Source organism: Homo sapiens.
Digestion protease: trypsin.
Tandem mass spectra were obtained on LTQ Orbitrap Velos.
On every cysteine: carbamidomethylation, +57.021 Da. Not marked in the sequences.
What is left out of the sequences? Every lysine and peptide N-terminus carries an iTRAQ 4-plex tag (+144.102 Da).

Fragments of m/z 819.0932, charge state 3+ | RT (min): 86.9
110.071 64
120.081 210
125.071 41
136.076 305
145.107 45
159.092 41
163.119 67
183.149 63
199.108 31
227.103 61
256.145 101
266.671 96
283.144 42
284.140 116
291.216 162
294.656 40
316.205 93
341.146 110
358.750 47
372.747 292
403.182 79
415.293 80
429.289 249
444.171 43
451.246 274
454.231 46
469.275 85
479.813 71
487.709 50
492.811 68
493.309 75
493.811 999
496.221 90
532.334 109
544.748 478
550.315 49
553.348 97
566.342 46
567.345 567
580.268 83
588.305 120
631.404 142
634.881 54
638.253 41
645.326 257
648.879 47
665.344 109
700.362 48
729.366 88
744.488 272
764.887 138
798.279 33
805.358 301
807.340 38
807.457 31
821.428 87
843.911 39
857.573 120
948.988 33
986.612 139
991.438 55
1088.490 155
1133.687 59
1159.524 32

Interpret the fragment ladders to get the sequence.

The 3+ precursor at m/z 819.0932 corresponds to a neutral mass of 2454.258 Da.

The y series goes from the C-terminus, and its starting value is water plus a proton (19.018):
y1 291.216: +272.198 = K(+144.10)
y2 451.246: +160.030 = C(+57.02)
y3 588.305: +137.059 = H
y4 645.326: +57.021 = G
y5 805.358: +160.032 = C(+57.02)
y6 991.438: +186.080 = W
y7 1088.490: +97.052 = P
y8 1159.524: +71.034 = A
From the last y ion to the intact peptide (MH+): 1295.74 = unidentified residues

b ladder, read from the N-terminal end, beginning with a proton (1.007):
b2 532.334: +531.327 = a mass that would fit D + K(+144.10), after taking off the terminal +144.10
b3 631.404: +99.070 = V
b4 744.488: +113.084 = L/I
b5 857.573: +113.085 = L/I
b6 986.612: +129.039 = E
b7 1133.687: +147.075 = F

The complement of y 1159.524 lies 163.06 from b 1133.687: Y

Putting the steps together: <gap 531.327>VLLEFYAPWCGHCK. This is not a full sequence. L is written for L/I.

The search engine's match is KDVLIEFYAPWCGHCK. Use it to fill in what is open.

531.327: [+144.1021]-K[+144.1021]D, 531.326 by calculation
Whole peptide: calculated 2454.255 Da, measured 2454.258.

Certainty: firm, 99%
Fragment annotation:
* 110.07 = Imm-H
* 120.08 = Imm-F
* 136.08 = Imm-Y
* 159.09 = Imm-W
* 256.15 = internal PW-CO
* 266.67 = b2++
* 284.14 = internal PW
* 291.22 = y1
* 294.66 = y3++
* 316.21 = b3++
* 372.75 = b4++
* 403.18 = y5++
* 429.29 = b5++
* 444.17 = internal PWC
* 451.25 = y2
* 487.71 = y6-NH3++
* 493.81 = b6++
* 496.22 = y6++
* 532.33 = b2
* 544.75 = y7++
* 567.35 = b7++
* 580.27 = y8++
* 588.31 = y3
* 631.40 = b3
* 638.25 = internal PWCGH
* 645.33 = y4
* 648.88 = b8++
* 744.49 = b4
* 798.28 = internal PWCGHC
* 805.36 = y5
* 857.57 = b5
* 986.61 = b6
* 991.44 = y6
* 1088.49 = y7
* 1133.69 = b7
* 1159.52 = y8